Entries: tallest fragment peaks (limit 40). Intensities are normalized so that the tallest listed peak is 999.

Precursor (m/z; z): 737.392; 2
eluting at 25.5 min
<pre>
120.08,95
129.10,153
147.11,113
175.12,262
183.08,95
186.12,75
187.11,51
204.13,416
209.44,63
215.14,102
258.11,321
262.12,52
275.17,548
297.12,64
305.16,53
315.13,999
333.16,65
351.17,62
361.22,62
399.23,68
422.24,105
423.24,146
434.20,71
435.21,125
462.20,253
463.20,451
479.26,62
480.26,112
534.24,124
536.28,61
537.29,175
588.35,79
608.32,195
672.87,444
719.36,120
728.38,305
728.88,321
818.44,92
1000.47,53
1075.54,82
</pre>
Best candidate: EIRQETENISVR
Reliability: 0.90
Elemental formula: C60H104N20O23
Theoretical neutral mass: 1472.7583 Da
Matched intensity: 28%
Bond coverage: 7 of 11
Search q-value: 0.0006
Order not shown by the fragments: I2-R3, Q4-E5, T6-E7, S10-V11
Fragment annotation:
  175.12 y1
  215.14 a2
  361.22 y3
  399.23 b3
  435.21 b7-NH3^2+
  588.35 y5
  672.87 y11^2+
  728.38 parent-H2O^2+
  728.88 parent-H2O^2+ isotope
  818.44 y7
  1000.47 b8
  1075.54 y9

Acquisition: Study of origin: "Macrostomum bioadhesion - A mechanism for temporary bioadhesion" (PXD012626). Origin (species): Macrostomum lignano. Recorded for this sample: strain: DV1. Protease: trypsin. Which instrument and fragmentation? Q Exactive and HCD.